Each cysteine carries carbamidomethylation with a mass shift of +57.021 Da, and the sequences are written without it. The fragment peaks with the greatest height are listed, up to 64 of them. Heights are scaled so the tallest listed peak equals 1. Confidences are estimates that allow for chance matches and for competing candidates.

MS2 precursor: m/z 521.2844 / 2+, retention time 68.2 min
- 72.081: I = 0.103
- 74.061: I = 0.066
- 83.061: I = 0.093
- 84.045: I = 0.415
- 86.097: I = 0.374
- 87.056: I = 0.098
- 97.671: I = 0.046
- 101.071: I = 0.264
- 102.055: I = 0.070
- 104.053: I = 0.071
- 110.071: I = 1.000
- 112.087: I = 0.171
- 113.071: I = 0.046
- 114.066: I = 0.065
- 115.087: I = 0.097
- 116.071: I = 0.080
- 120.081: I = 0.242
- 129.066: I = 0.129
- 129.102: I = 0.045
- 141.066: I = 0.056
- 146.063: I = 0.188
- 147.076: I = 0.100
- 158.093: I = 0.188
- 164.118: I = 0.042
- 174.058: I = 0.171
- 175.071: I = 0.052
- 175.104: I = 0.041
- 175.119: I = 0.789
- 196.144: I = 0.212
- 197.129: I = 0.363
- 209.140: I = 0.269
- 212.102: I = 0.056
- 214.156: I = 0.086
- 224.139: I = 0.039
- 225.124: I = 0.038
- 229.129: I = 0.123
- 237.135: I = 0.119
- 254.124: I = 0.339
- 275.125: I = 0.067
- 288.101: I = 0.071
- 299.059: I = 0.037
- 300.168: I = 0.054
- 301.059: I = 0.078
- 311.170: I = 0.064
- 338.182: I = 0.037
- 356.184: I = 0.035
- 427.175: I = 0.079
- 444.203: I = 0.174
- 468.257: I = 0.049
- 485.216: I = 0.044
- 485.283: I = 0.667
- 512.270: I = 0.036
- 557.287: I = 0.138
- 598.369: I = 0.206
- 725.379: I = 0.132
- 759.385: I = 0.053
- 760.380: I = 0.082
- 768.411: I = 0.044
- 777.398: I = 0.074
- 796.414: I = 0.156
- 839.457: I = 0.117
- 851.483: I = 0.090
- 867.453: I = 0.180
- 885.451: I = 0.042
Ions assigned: 175.119 [y1]; 485.283 [y5]; 86.097 [imm L/I]; 598.369 [y6]; 146.063 [a1]; 158.093 [y1-NH3]; 867.453 [b8]; 444.203 [b3]; 112.087 [imm R-NH3]; 174.058 [b1]; 796.414 [b7]; 557.287 [b4]; 725.379 [b6]; 229.129 [y2-NH3]; 839.457 [a8]; 87.056 [imm N]; 851.483 [y8-NH3]; 427.175 [b3-NH3]; 104.053 [imm M]; 288.101 [b2]; 311.170 [internal-PAAA]; 300.168 [y3-NH3]; 468.257 [y5-NH3]
Peptide call: (+42.01)-MNRIPAAAR
How sure: 0.99
Alternatives: nothing close
Precursor mass error: -0.7 ppm | Cleavages seen: 7 of 8 | From protein: Mitochondrial ribosomal protein S18 (LtaPh_3623400, A0A640KWC9) | Position in protein: 1-9 | Organism: Leishmania tarentolae | Measured neutral mass: 1040.554 Da

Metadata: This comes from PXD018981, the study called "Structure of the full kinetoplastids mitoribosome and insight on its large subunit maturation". Species listed for the study: Leishmania tarentolae and Trypanosoma cruzi cruzi. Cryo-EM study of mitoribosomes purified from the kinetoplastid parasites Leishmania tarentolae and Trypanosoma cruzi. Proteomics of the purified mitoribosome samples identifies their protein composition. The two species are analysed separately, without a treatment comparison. Enzyme used for proteolysis: trypsin. Note that the instrument was Q Exactive.